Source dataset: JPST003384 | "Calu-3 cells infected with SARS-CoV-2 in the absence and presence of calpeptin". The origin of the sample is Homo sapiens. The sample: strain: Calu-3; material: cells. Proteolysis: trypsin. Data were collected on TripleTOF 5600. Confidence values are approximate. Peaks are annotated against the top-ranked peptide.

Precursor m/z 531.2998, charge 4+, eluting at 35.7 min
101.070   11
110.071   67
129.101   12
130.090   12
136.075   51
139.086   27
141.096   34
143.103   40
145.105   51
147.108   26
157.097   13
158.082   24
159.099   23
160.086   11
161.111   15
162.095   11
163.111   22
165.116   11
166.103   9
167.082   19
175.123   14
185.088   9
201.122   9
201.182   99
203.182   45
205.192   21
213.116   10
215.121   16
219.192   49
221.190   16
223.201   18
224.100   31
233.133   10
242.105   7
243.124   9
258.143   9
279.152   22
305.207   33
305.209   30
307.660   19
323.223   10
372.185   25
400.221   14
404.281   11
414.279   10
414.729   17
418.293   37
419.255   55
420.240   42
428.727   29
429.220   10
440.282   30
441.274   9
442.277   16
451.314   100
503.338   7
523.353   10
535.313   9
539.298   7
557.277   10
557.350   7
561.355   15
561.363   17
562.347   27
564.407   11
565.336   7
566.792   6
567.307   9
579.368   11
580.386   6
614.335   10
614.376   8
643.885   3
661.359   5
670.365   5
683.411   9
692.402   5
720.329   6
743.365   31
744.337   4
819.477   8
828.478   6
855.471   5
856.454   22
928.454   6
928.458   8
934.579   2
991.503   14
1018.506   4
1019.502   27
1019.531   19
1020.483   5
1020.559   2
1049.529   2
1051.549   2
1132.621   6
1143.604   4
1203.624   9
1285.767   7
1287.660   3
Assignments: 101.070 = immonium Q; 110.071 = immonium H; 136.075 = immonium Y; 305.209 = tag ion; 307.660 = b3 2+; 372.185 = b4 2+; 414.279 = a1; 428.727 = b5 2+; 442.277 = b1; 451.314 = y1; 561.363 = y2-H2O; 562.347 = y2-NH3; 566.792 = b7 2+; 579.368 = y2; 743.365 = b4; 856.454 = b5; 991.503 = a6; 1019.502 = b6; 1203.624 = b8
Sequence: [iTRAQ8plex]-HGDEIYIAPSGVQK[iTRAQ8plex]
Posterior probability: 99%
Mods: an iTRAQ 8-plex tag on the N-terminus and an iTRAQ 8-plex tag on K14
Theoretical neutral mass: 2121.1680 Da
Mass error: +1.0 ppm
Share of listed intensity explained: 29%
Bond coverage: 9 of 13
Protein match: Methylthioribulose-1-phosphate dehydratase (APIP, Q96GX9)
Measured neutral mass: 2121.170 Da